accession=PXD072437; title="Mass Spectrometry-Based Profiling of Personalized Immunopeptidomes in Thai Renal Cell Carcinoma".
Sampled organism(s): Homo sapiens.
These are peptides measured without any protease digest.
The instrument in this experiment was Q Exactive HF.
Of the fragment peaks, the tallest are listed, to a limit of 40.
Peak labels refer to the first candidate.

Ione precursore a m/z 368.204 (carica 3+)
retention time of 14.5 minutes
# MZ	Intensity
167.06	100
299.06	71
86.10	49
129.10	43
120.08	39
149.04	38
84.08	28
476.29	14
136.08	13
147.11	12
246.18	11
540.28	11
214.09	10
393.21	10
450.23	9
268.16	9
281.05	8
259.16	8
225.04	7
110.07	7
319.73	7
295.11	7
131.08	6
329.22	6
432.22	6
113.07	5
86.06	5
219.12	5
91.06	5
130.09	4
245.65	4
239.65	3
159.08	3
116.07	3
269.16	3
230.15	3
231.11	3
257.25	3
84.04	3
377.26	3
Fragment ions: 84.08 [imm(K-NH3)], 86.10 [imm(L/I)], 120.08 [imm(F)], 129.10 [y1-H2O+], 130.09 [y1-NH3+], 131.08 [a2+], 136.08 [imm(Y)], 147.11 [y1+], 159.08 [b2+], 246.18 [y2+], 269.16 [b3-H2O+], 329.22 [y3-CH4SO+], 393.21 [y3+], 432.22 [b4-H2O+], 450.23 [b4+], 476.29 [y4-CH4SO+], 540.28 [y4+]
Suggested sequence: GTKYIFM(+15.99)VK (confidence 99%)
Modifications: oxidation on M7
Monoisotopic mass: 1101.5893 Da
Intensity explained: 46%
Bond coverage: 6 of 8
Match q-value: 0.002
Stretches of unproven order: G1-T2, K3-Y4